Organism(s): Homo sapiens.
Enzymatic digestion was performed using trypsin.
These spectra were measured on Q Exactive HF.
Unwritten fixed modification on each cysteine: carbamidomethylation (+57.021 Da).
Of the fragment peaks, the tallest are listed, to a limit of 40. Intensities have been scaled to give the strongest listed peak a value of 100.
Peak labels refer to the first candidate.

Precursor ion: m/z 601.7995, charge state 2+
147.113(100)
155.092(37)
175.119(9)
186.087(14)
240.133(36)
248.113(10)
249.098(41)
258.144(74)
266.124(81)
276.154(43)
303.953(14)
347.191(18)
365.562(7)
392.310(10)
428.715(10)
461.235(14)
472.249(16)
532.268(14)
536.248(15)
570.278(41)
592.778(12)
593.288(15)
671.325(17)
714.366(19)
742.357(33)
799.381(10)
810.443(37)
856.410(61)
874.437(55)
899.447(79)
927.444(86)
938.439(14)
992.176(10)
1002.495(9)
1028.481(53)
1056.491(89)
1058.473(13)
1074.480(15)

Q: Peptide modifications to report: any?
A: No modification to report.

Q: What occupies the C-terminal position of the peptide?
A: Lysine (K).

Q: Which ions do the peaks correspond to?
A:
| m/z | ion |
|---|---|
| 147.113 | y1 |
| 186.087 | internal-AGG |
| 258.144 | y2-18 |
| 276.154 | y2 |
| 347.191 | y3 |
| 428.715 | b10(2+) |
| 461.235 | y5 |
| 532.268 | y6 |
| 570.278 | b6 |
| 593.288 | precursor-17(2+) |
| 671.325 | b7 |
| 714.366 | a8 |
| 742.357 | b8 |
| 799.381 | b9 |
| 856.410 | b10 |
| 899.447 | a11 |
| 927.444 | b11 |
| 1028.481 | y12-18 |
| 1056.491 | b12 |

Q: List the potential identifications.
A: RMGPGATAGGAEK
Confidence in the match: 0.99

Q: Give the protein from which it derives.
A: Ras-related protein Rab-1A (RAB1A, P62820), residues 175 to 187.